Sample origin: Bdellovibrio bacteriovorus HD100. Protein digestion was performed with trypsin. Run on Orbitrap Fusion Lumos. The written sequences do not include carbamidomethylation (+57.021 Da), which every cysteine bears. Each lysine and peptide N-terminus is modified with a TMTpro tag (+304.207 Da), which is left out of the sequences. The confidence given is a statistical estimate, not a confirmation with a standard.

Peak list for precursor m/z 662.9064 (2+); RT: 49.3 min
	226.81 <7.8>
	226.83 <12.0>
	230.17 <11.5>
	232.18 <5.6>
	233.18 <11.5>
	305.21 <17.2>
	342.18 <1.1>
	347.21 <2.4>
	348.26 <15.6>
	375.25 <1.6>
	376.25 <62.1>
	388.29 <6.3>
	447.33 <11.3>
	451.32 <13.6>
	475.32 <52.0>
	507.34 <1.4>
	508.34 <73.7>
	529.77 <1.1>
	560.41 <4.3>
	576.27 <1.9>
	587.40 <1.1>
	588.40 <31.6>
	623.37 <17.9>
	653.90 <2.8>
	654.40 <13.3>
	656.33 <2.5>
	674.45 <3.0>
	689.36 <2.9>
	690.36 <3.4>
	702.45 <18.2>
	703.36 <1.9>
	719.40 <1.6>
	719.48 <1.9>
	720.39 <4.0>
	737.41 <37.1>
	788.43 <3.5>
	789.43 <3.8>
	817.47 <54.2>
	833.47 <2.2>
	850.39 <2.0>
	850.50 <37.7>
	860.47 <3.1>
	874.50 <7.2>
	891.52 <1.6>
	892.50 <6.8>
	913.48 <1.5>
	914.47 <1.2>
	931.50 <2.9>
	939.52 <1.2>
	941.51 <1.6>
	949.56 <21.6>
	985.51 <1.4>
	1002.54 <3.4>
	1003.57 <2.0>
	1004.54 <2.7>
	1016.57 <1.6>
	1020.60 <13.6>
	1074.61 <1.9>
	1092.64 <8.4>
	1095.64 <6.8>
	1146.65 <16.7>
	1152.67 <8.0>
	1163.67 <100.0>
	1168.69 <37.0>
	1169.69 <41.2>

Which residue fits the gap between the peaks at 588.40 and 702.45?
The observed gap, 114.05, agrees with the residue mass of asparagine (N), 114.04.

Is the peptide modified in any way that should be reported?
No modifications to list.

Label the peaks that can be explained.
305.21: intact tag
348.26: a1
376.25: b1
447.33: a2
451.32: y1
475.32: b2
508.34: y2
560.41: a3
588.40: b3
623.37: y3
653.90: prec-18^2
654.40: prec-17^2
674.45: a4
702.45: b4
719.40: y4-18
720.39: y4-17
737.41: y4
817.47: b5
833.47: y5-17
850.50: y5
874.50: b6
949.56: y6

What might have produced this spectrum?
AVLNDGK - confident, 99%

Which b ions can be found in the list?
b1, b2, b3, b4, b5 and b6.